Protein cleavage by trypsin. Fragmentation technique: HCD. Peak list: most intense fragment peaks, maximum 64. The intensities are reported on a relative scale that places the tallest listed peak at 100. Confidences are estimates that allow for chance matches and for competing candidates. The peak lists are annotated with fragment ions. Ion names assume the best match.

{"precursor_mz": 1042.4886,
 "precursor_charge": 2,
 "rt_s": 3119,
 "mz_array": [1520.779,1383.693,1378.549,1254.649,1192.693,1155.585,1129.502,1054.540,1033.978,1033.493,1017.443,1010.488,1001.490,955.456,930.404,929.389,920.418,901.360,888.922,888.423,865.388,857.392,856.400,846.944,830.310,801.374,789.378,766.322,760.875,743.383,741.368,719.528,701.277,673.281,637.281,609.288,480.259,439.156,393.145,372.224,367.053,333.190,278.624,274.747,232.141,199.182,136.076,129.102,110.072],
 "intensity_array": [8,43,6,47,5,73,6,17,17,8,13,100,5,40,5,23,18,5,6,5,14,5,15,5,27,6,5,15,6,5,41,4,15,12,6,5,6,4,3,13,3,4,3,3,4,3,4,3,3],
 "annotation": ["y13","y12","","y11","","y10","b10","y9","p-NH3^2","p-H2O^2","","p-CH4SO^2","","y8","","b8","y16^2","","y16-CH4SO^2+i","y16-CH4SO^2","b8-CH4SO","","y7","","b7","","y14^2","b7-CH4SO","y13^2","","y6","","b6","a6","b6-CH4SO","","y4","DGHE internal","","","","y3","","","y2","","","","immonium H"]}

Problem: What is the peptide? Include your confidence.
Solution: LMM[Oxidation]DGHEVTVVDNFFTGR, probability 98%

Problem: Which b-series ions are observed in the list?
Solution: b6, b7, b8 and b10.

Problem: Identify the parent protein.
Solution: UDP-glucuronic acid decarboxylase 1 (UXS1, Q8NBZ7), residues 108 to 125.

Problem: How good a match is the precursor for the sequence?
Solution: Against the calculated m/z of 1042.4824, the error is +5.9 ppm.